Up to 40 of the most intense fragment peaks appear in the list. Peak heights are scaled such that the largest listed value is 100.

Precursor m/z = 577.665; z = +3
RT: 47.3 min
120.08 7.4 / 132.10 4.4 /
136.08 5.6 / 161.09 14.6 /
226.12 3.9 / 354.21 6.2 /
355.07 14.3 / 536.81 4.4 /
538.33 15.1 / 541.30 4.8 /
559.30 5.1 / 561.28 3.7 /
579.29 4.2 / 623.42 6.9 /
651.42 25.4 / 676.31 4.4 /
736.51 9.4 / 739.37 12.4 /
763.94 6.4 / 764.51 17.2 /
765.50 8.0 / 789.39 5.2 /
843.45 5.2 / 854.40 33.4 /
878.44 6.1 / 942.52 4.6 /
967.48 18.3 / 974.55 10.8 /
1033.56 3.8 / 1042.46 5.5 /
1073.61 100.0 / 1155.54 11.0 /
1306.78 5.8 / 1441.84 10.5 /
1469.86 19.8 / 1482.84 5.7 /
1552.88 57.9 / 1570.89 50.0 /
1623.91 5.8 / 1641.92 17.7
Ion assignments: y2 = 161.09 | y7 = 739.37 | y8 = 854.40 | y9 = 967.48 | b5 = 538.33 | b6 = 651.42 | b7 = 764.51 | b12 = 1306.78 | b13 = 1469.86 | b14 = 1570.89 | b15 = 1641.92 | b14-18 = 1552.88 | b15-18 = 1623.91 | a6 = 623.42 | a7 = 736.51 | a13 = 1441.84 | int(PQ) = 226.12 | int(PQK) = 354.21 | Y immonium = 136.08
Match: APQKLLILDARSYTAA, probability 99%
Modified residues: none
Elemental formula: C78H131N21O23
Calculated mass: 1729.9727 Da
Explained intensity: 60%
Cleavages seen: 9 of 15
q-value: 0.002
Protein's organism: Homo sapiens
Measured neutral mass: 1729.973 Da
Order taken from the database: A1-L5, A10-S12

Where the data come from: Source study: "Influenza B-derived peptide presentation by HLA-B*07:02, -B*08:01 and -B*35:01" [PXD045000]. Species: Homo sapiens. The study identifies influenza B virus peptides presented by HLA-B*07:02, -B*08:01 and -B*35:01, using C1R B-lymphoblastoid cells transfected with each allele, infected with influenza B or left uninfected, and profiling HLA class I immunopeptidomes. This deposit holds the uninfected C1R.B*07:02 and C1R.B*35:01 samples, each split into 9 peptide fraction pools. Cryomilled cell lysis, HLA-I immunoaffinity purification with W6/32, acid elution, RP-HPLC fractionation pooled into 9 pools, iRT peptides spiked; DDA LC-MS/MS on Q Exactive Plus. Conditions of this sample: strain: C1R.B*07:02; material: B-lymphoblastoid cells; genotype: transfected with HLA-B*07:02; treatment: uninfected; extract: HLA class I peptides immunopurified with W6/32 antibody; fraction: pool 2. Digestion enzyme: none used.